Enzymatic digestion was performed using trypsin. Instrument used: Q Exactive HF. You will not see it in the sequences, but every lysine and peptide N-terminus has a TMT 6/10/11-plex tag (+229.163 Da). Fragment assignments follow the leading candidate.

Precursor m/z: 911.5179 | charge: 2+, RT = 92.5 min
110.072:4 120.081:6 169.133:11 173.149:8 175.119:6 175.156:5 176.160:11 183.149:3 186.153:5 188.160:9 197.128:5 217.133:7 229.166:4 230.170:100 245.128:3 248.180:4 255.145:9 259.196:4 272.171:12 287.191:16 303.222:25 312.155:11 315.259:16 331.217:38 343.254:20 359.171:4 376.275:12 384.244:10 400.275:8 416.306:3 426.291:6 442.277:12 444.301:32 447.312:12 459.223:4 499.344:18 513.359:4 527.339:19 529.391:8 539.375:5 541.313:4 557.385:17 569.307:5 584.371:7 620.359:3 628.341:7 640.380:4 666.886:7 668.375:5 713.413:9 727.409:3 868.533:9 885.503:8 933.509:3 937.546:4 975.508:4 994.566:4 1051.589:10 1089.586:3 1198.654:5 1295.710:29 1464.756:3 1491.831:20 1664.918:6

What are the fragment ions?
175.119 [y1] | 272.171 [y2] | 442.277 [y4] | 628.341 [y6] | 727.409 [y7] | 937.546 [y9] | 994.566 [y10] | 1051.589 [y11] | 1198.654 [y12] | 1295.710 [y13] | 1491.831 [y15] | 331.217 [b1] | 527.339 [b3] | 885.503 [b7] | 255.145 [y2-NH3] | 303.222 [a1] | 400.275 [a2] | 499.344 [a3] | 359.171 [internal PFGG] | 569.307 [internal PFGGPL] | 120.081 [immonium F] | 230.170 [tag ion]

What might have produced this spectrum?
* TPVPFGGPLVGEAVPR | almost certain
Probable second peptide in the scan: ITLPVDFVTADKFDEHAK, charge 3, m/z 911.84; its peaks: 376.275 [y1] | 444.301 [b2] | 447.312 [y2] | 557.385 [b3] | 584.371 [y3] | 713.413 [y4] | 868.533 [b6] | 975.508 [y6]